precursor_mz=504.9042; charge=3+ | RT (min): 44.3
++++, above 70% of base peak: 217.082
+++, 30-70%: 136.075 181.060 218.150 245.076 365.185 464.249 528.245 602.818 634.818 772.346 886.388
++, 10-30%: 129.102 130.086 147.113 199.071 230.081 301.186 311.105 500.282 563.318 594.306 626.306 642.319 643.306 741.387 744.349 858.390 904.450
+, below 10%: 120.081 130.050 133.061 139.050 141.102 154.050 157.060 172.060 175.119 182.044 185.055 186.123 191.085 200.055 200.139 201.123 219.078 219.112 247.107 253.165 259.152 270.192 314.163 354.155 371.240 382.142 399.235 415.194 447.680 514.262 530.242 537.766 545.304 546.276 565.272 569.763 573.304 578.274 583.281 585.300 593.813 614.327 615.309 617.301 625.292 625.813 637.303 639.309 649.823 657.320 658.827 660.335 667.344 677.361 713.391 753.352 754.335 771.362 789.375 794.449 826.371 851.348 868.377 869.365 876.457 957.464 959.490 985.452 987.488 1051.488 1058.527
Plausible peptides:
#1 DELREENVYM(+15.99)AK: 99%
Mods: oxidation on M10 | Theoretical neutral mass: 1511.6926 Da | Mass error: -1.2 ppm | Matched intensity: 70% | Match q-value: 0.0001 | Protein: 14-3-3 domain-containing protein (AXG93_1130s1190, A0A176VJA6) | Protein's organism: Marchantia polymorpha
Identified fragments: 129.10 -> y1-18; 130.09 -> y1-17; 136.08 -> imm Y; 147.11 -> y1; 191.09 -> internal M(+15.99)A-28; 200.14 -> y2-18; 201.12 -> y2-17; 217.08 -> a2; 218.15 -> y2; 219.08 -> internal M(+15.99)A; 245.08 -> b2; 270.19 -> internal LR; 301.19 -> y3-64; 311.11 -> internal YM(+15.99); 314.16 -> y5(2+); 365.19 -> y3; 382.14 -> internal YM(+15.99)A; 399.24 -> internal ELR; 415.19 -> internal REE; 464.25 -> y4-64; 514.26 -> b4; 528.25 -> y4; 546.28 -> y9-64(2+); 563.32 -> y5-64; 569.76 -> y9-17(2+); 578.27 -> y9(2+); 602.82 -> y10-64(2+); 615.31 -> a5; 625.29 -> b5-18; 625.81 -> y10-18(2+); 626.31 -> y10-17(2+); 634.82 -> y10(2+); 643.31 -> b5; 677.36 -> y6-64; 744.35 -> a6; 754.34 -> b6-18; 772.35 -> b6; 858.39 -> a7; 868.38 -> b7-18; 869.37 -> b7-17; 886.39 -> b7; 957.46 -> a8; 985.45 -> b8

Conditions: The sample was sourced from Marchantia polymorpha. Protease used: trypsin. Acquisition details: instrument Orbitrap Exploris 480, fragmentation HCD.